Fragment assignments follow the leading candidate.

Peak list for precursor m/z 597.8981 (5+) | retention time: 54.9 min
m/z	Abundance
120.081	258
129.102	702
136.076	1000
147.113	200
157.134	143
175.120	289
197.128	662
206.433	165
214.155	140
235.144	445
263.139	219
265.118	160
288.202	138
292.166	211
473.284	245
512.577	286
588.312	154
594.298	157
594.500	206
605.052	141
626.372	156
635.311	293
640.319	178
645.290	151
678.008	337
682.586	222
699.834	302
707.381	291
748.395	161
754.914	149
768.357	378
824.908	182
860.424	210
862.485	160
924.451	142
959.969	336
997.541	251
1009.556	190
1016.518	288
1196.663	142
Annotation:
y1+ +R: 175.12
y4+ +AQV: 473.28
y5+ +D: 588.31
y10++: 635.31
y11++ +E: 699.83
y12++ +H: 768.36
y12+++: 512.58
y13++ +L: 824.91
y14++ +A: 860.42
y16++ +AQ: 959.97
y16+++: 640.32
y17++ +L: 1016.52
y17+++: 678.01
b15++: 924.45
b5-H2O+: 645.29
a2+: 214.16
precursor-H2O^5: 594.30
precursor-NH3^5: 594.50
internal-YK: 292.17
immonium Y: 136.08
Assignment: QIEYEYKLAQALHEMREQHDAQVR
Posterior probability: 90%
Monoisotopic mass: 2984.4563 Da
Precursor mass error: -0.7 ppm
Backbone bonds with an ion: 11 of 23
Protein: Lamin-B1 (LMNB1, P20700)
Neutral mass: 2984.454 Da

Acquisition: Species: Homo sapiens. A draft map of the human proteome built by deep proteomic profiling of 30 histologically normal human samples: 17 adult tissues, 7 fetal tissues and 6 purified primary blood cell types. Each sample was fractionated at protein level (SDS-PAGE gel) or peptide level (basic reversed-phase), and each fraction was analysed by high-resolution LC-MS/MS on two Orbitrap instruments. The digestion used trypsin. Fragmentation mode: HCD.